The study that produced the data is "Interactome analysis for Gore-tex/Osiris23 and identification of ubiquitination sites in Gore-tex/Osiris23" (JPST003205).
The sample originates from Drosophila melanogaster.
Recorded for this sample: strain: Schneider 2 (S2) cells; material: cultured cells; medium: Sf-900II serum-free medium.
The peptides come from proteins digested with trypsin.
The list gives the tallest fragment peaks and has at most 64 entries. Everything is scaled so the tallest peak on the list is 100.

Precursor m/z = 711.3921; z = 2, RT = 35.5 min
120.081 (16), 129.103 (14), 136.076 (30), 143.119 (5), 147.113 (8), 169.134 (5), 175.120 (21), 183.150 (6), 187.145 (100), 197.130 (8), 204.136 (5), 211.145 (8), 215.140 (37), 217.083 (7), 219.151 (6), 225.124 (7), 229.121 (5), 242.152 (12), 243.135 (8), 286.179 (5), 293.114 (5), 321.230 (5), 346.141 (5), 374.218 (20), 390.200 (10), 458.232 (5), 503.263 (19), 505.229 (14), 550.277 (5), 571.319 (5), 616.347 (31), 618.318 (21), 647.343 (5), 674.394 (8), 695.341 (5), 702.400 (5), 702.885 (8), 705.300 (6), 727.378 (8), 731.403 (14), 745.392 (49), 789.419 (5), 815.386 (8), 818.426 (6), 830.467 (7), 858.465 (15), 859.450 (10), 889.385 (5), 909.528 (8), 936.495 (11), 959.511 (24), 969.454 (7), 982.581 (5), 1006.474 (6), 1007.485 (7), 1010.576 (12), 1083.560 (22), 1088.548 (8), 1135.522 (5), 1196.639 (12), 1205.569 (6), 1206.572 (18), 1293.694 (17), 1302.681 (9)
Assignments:
- y1, 175.120
- y6, 674.394
- y7, 789.419
- y8, 936.495
- y9, 1083.560
- y10, 1196.639
- y11, 1293.694
- y11 2+, 647.343
- b3-H2O, 321.230
- b5-NH3, 616.347
- b7-H2O, 859.450
- precursor-H2O 2+, 702.400
- precursor-NH3 2+, 702.885
- imm. F, 120.081
Candidates, best first: {"KPLFFDEGTVLR": 0.99}
Modifications: none | Bonds covered: 7 of 11 | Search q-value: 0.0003 | Precursor neutral mass: 1420.770 Da | Stretches of unproven order: E7-L11